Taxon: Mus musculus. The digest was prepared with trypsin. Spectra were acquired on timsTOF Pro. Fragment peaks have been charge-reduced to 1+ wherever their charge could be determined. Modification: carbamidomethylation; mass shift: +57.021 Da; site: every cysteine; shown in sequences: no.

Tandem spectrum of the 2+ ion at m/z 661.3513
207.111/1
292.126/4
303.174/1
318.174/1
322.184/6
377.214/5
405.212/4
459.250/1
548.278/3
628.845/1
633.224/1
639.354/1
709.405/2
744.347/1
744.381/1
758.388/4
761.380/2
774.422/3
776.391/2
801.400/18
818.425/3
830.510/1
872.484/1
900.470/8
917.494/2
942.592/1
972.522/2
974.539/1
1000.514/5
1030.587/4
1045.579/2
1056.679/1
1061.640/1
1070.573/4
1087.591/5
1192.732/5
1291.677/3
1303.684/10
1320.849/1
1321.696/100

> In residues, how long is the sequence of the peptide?
12 amino acid residues.

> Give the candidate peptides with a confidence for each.
1. SFGLVGGRPEFR (very high)

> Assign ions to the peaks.
precursor 1321.70, y7-17 801.40, y8-17 900.47, y2 322.18, y10 1087.59, b10 1000.51, a4 377.21, y9 1030.59, b3 292.13, b4 405.21, y10-17 1070.57, y4 548.28, b8 774.42, y7 818.43, a10 972.52, y8 917.49, y8^2 459.25, a2 207.11, y6-17 744.38

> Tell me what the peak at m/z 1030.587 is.
The peak at m/z 1030.587 is assigned to y9, which represents the last 9 residues (LVGGRPEFR), charge 1+.

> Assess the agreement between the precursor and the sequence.
Against the calculated m/z of 661.3542, the error is -4.4 ppm.

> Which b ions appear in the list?
b3, b4, b8 and b10.